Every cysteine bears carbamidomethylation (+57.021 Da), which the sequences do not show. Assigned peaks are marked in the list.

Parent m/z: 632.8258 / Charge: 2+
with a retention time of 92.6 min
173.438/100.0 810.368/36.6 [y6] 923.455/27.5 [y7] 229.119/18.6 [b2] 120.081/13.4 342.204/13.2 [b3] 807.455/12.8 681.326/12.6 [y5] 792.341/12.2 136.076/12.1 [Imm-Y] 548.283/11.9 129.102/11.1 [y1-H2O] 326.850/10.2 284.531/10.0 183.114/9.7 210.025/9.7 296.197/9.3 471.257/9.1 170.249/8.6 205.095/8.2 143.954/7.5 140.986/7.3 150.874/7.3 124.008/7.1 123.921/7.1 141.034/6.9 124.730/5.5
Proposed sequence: LDLLEQEYNK [0.90]
Modified residues: none
Chemical formula: C56H89N13O20
Calculated mass: 1263.6347 Da
Cleavages seen: 4 of 9
Protein's organism: Mus musculus
Neutral mass: 1263.637 Da
Order taken from the database: L1-D2, Q6-K10

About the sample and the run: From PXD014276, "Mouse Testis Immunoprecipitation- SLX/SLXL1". The analysed material came from Mus musculus. Experimental condition: material: testis lysate; treatment: SLX/SLXL1 antibody immunoprecipitation. Proteolysis was carried out with trypsin. The experiment used HCD for fragmentation.